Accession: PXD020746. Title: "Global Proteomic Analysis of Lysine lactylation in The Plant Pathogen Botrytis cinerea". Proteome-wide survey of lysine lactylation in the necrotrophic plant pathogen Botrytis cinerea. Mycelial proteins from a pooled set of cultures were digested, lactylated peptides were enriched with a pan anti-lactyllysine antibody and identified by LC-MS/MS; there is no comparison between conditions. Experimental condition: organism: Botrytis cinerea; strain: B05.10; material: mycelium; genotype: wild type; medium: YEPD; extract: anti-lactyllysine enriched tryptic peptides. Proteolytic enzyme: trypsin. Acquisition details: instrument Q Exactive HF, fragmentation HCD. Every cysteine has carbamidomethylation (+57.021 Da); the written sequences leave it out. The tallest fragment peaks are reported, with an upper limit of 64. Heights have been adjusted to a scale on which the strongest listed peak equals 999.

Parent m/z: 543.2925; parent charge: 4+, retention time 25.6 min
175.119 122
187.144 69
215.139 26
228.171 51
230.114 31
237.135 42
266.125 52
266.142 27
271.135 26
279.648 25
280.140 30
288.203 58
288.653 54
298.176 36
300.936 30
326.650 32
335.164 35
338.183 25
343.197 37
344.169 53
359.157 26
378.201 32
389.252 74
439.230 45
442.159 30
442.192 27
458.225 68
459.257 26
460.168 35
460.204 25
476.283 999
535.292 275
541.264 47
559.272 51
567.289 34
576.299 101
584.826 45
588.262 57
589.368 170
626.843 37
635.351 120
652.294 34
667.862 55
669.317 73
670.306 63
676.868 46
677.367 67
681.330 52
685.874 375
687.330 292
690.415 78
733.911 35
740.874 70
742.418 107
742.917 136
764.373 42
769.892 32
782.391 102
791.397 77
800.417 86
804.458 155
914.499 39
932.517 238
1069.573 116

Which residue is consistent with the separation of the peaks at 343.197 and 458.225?
The observed gap, 115.028, agrees with the residue mass of aspartate (D), 115.027.

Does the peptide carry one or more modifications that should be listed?
The answer is no.

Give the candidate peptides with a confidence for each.
VKDDTQLTTVHQNTISTIR
Est. probability: 99%

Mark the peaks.
y4 476.283
y12^2 685.874
b6 687.330
y9^2 535.292
y8 932.517
y5 589.368
y7 804.458
y13^2 M+1 742.917
y1 175.119
y11^2 635.351
y9 1069.573
y13^2 742.418
b7 800.417
y6 690.415
b14^2 791.397
y3 389.252
b6-18 669.317
b13^2 740.874
LT-28 internal 187.144
b4 458.225
y12-17^2 677.367
b6-17 670.306
y2 288.203
b6^2 344.169
HQ internal 266.125
b2 228.171
b5 559.272
b5-18 541.264
y12-18^2 676.868
TTVH internal 439.230
y10^2 584.826
VH internal 237.135
b3 343.197
DDTQ internal 460.168
b6-18^2 335.164
TQ internal 230.114
b5^2 280.140
LT internal 215.139
KDD internal 359.157
b5-18^2 271.135
y4-17 459.257
KDDT internal 460.204
TVH internal 338.183

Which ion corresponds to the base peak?
m/z 476.283 is due to y4, that is, the last 4 residues (STIR), charge 1+.

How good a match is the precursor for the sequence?
m/z calculated: 543.2920. Resulting error: +0.9 ppm.

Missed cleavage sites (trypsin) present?
Total missed: 1 (after K2).

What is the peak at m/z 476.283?
The signal at m/z 476.283 corresponds to y4, namely the last 4 residues (STIR), charge 1+.